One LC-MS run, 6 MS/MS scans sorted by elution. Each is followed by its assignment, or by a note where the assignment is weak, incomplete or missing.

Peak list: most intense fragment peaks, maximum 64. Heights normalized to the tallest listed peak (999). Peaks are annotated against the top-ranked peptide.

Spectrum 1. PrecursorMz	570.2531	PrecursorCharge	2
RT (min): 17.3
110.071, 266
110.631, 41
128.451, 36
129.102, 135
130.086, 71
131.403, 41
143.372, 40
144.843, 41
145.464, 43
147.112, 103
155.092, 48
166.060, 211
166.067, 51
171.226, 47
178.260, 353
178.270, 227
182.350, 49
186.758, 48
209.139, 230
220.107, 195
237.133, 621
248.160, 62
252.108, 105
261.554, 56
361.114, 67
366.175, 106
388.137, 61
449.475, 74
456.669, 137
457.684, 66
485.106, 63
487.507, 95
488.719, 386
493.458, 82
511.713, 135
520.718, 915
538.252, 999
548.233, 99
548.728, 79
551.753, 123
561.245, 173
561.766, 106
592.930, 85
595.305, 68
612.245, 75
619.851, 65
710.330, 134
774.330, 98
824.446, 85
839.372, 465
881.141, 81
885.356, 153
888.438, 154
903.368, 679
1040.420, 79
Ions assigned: 110.071 imm(H), 129.102 y1-H2O, 130.086 y1-NH3, 147.112 y1, 209.139 a2, 237.133 b2, 248.160 y2, 366.175 b3, 488.719 y8-CH4SO++, 511.713 y8-H2O++, 520.718 y8++, 538.252 p-CH4SO++, 561.245 p-H2O++, 710.330 y6-CH4SO, 774.330 y6, 839.372 y7-CH4SO, 885.356 y7-H2O, 903.368 y7, 1040.420 y8
Top hit: VHEDIEM[Oxidation]TK with a sodium ion in place of a proton (+21.982 Da); the site is not settled
Estimated probability: 90%

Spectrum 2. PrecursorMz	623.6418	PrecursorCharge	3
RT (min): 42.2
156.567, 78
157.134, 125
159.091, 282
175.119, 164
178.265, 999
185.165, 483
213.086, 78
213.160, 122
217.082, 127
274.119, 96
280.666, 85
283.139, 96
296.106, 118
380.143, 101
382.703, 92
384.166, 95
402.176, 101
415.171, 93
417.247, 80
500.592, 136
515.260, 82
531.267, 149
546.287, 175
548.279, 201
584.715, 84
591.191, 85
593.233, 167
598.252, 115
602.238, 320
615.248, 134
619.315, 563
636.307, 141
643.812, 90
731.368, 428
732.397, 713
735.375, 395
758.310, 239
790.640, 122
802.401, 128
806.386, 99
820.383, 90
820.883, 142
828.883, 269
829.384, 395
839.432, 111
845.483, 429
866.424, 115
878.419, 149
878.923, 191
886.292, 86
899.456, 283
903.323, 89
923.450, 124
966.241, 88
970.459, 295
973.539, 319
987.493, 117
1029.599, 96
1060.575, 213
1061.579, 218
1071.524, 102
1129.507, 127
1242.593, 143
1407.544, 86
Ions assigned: 175.119 y1, 185.165 a2, 213.160 b2, 415.171 int. YGH[Carbamidomethyl], 417.247 y3, 546.287 y4, 731.368 y6, 802.401 y7, 828.883 y14++, 829.384 y14++ isotope, 878.419 y15++, 878.923 y15++ isotope, 899.456 y8, 970.459 b8, 1129.507 y10, 1242.593 y11
Top hit: IVYGH[Carbamidomethyl]LDDPAGQEIER
Estimated probability: 70%
Alternatives: none of these - 30%

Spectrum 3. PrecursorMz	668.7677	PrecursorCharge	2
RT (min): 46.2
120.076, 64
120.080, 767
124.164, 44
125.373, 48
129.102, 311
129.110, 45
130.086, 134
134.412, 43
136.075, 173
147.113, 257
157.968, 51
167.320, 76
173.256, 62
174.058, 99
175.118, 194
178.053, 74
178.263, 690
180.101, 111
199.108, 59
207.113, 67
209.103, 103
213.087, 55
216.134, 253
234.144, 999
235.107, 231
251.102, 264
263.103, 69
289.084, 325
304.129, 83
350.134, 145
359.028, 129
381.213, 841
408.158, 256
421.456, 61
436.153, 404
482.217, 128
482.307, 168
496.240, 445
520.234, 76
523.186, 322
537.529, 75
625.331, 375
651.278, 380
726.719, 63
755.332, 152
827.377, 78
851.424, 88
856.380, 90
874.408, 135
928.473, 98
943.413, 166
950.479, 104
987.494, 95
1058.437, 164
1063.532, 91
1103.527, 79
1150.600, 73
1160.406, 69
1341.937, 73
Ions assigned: 120.080 imm(F), 136.075 imm(Y), 175.118 y1, 251.102 a2, 496.240 y3, 755.332 y5, 856.380 y6, 943.413 y7, 1058.437 y8
Top hit: DYDSTC[Carbamidomethyl]VFC[Propionamide]R
Estimated probability: 75%
Alternatives: none of these - 25%

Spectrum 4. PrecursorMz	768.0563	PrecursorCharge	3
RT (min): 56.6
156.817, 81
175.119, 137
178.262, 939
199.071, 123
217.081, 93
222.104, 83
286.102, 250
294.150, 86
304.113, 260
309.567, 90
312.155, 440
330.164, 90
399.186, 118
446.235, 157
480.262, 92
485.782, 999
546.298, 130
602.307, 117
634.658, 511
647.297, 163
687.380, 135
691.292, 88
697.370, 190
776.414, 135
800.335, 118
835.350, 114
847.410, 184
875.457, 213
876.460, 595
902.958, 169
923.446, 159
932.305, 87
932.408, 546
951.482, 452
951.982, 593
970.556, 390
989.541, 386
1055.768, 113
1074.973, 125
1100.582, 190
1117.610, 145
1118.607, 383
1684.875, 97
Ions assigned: 175.119 y1, 199.071 b2-H2O, 217.081 b2, 312.155 b3-H2O, 330.164 b3, 485.782 y8++, 697.370 y13++, 902.958 y17++, 951.482 y18++, 951.982 y18++ isotope, 970.556 y8
Top hit: DTLAPPQAN[Deamidated]GGPPDPGFLRPQR
Estimated probability: 85%
Alternatives: none of these - 15%
Modified residues: deamidation on N9
Backbone bonds with an ion: 7 of 21

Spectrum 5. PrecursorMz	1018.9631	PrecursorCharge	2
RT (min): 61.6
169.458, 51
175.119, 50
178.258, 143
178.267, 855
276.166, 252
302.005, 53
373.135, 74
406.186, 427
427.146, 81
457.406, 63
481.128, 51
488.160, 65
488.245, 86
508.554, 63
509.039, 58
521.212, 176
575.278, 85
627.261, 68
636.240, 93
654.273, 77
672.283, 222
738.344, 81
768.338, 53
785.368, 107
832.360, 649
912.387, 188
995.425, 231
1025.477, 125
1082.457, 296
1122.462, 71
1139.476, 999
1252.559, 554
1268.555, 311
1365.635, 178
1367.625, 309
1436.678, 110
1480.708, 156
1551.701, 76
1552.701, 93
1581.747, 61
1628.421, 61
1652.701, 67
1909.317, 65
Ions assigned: 175.119 y1, 373.135 int. DQE, 406.186 y3, 488.160 int. DQED, 521.212 y4, 636.240 y5, 654.273 b6-H2O, 672.283 b6, 768.338 b7-NH3, 785.368 b7, 832.360 y7, 995.425 y8, 1025.477 b10-NH3, 1082.457 y9, 1122.462 y10-NH3, 1139.476 y10, 1252.559 y11, 1365.635 y12, 1436.678 y13, 1551.701 y14, 1552.701 y14 isotope
Top hit: LDQEDALLGSYPVDDGC[Propionamide]R
Estimated probability: 75%
Alternatives: none of these - 25%

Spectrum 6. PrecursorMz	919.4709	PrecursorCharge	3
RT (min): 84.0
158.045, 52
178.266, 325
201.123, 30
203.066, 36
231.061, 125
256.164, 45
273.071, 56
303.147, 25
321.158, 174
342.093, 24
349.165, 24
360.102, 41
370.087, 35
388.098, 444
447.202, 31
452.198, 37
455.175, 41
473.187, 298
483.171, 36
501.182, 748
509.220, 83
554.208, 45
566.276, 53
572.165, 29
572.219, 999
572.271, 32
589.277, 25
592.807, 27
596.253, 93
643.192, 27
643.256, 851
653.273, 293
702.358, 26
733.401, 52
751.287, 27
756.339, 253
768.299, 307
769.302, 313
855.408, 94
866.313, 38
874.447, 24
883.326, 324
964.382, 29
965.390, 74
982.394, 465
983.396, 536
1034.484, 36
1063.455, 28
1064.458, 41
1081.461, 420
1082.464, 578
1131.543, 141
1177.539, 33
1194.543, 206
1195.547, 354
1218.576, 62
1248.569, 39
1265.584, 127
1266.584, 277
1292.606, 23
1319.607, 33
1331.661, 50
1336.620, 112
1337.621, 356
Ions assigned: 349.165 y2, 566.276 y10++, 589.277 b5, 702.358 b6, 733.401 y6, 874.447 b8, 1034.484 y9, 1131.543 y10, 1218.576 y11, 1331.661 y12
Top hit: AAPYWITAPQNLVLSPGEDGTLIC[Carbamidomethyl]R[Methyl]
Estimated probability: 35%
Alternatives: none of these - 65%

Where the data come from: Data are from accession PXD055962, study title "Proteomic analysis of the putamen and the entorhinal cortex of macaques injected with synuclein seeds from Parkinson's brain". The sample: organism: Papio (baboon). Digest: trypsin. These are HCD spectra acquired on Orbitrap Fusion Lumos.